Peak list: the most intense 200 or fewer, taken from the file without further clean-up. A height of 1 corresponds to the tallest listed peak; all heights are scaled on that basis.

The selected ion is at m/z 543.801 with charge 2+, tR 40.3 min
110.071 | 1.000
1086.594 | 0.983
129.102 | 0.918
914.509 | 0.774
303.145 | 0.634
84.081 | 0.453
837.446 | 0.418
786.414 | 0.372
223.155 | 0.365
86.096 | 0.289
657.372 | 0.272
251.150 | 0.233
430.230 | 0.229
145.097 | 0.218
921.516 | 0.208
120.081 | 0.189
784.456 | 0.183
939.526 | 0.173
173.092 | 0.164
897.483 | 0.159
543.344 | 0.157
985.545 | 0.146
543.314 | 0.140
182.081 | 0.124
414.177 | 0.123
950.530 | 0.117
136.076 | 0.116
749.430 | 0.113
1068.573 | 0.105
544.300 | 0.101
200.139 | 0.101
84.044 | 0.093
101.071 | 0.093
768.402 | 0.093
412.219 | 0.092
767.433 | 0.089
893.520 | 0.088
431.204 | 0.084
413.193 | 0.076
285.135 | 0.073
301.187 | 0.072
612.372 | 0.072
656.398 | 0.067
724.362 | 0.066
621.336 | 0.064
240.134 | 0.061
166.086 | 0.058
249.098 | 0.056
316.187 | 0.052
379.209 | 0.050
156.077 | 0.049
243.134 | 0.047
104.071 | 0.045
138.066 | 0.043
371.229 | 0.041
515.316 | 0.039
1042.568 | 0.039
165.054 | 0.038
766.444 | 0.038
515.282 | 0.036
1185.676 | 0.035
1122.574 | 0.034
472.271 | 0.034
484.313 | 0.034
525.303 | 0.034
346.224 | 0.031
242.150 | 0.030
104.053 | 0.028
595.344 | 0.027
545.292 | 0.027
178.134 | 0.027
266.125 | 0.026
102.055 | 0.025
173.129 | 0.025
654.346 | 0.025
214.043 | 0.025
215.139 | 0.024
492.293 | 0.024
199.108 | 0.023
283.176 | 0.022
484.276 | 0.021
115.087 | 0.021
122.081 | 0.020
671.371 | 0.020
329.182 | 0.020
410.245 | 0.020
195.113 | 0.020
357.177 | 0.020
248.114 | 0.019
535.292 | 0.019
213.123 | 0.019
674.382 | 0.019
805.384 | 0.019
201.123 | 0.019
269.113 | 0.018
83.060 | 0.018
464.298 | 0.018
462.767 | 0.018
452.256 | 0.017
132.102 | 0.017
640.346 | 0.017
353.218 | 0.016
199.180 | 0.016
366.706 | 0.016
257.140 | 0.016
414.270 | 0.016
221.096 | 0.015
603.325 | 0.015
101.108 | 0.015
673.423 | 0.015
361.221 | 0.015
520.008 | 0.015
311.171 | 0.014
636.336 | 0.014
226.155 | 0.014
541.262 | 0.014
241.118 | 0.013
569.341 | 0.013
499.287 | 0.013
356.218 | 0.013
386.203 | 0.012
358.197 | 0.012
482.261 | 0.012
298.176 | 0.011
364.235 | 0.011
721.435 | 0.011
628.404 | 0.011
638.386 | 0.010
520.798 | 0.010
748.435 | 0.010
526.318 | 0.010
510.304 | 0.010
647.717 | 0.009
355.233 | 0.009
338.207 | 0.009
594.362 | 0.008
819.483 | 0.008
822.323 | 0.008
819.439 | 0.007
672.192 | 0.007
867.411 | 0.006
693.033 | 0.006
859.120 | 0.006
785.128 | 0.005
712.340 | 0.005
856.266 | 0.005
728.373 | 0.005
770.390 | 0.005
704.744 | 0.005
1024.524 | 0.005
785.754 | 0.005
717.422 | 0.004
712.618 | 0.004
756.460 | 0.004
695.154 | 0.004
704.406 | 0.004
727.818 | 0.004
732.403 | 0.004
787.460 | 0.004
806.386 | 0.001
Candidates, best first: {"TAKEIIQHF": 0.99}
Molecular formula: C50H79N13O14
Monoisotopic mass: 1085.5869 Da
From protein: tRNA (cytidine(32)/guanosine(34)-2'-O)-methyltransferase (FTSJ1, Q9UET6)
Location: 97-105
Species: Homo sapiens
Observed mass: 1085.587 Da
Ion assignments:
y1 166.086
y2 303.145
y3 431.204
y5 657.372
y6 786.414
y7 914.509
y8 985.545
b2 173.092
b3 301.187
b4 430.230
b6 656.398
b7 784.456
b8 921.516
y2-H2O 285.135
y3-H2O 413.193
y3-NH3 414.177
y5-NH3 640.346
y6-H2O 768.402
y7-NH3 897.483
y8-H2O 2+ 484.276
b3-H2O 283.176
b4-H2O 412.219
b5-H2O 525.303
b6-H2O 638.386
b7-H2O 766.444
b7-NH3 767.433
b8-H2O 2+ 452.256
a2 145.097
a6 628.404
a7 756.460
a8 893.520
p-NH3 2+ 535.292
p 1086.594
internal AK 200.139
internal EI-CO 215.139
internal IQ 242.150
internal EI 243.134
internal QH 266.125
internal AKE-H2O 311.171
internal AKE 329.182
internal EII-H2O 338.207
internal KEI-H2O 353.218
internal IIQ 355.233
internal EII 356.218
internal KEI 371.229
internal IQH 379.209
internal KEII 484.313
internal IIQH 492.293
immonium E-H2O 84.044
immonium K-NH3 84.081
immonium L/I 86.096
immonium Q 101.071
immonium K 101.108
immonium E 102.055
immonium H 110.071
immonium F 120.081
Probable second peptide in the scan: HIIGRIESY, charge 2, m/z 544.30; its peaks: y1 182.081, b2 251.150, y2 269.113, b3 364.235, y6 724.362, b7 819.483, y7 837.446, y8 950.530

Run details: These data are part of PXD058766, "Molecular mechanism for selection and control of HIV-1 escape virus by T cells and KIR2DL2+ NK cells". Organisms in this study: Homo sapiens and Human immunodeficiency virus 1. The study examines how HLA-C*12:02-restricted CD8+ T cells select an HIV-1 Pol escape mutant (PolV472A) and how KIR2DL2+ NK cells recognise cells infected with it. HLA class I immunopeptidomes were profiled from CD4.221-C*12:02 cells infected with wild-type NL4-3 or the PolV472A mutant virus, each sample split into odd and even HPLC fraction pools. Recorded for this sample: strain: CD4.221-C*12:02; material: B lymphoblastoid cells; treatment: HIV-1 NL4-3 PolV472A infection; genotype: virus Pol V472A mutant; time: 3 days post infection; extract: HLA class I peptides (W6/32 immunoprecipitation); fraction: odd fraction pool. Keep in mind that nobody digested this sample with a protease before measuring it. Instrument for these spectra: Q Exactive HF.